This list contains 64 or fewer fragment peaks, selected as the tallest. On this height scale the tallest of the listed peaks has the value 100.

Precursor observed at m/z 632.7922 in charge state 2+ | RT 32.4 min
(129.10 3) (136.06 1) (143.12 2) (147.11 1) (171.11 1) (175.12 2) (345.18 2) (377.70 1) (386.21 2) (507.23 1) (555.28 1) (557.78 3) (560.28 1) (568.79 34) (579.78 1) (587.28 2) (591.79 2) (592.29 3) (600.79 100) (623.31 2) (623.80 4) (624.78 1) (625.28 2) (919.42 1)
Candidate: AVM[+15.9949]EEM[+15.9949]RPNR
Estimated confidence: 0.90
Mods: oxidation on M3 and oxidation on M6 | Calculated monoisotopic mass: 1263.5700 Da | Precursor mass error: -0.1 ppm | Matched intensity: 65% | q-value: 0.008
What each peak is:
600.79	p-CH4SO++
623.80	p-H2O++
386.21	y3
143.12	a2
175.12	y1
345.18	y5++
171.11	b2

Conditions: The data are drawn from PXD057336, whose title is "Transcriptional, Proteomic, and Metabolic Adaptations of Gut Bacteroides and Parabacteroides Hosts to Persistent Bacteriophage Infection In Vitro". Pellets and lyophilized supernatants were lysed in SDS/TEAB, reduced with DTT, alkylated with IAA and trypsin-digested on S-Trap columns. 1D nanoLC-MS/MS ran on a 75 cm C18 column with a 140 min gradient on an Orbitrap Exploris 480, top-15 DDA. The sample was digested using trypsin. Fragment spectra were generated by HCD and measured on Orbitrap Exploris 480.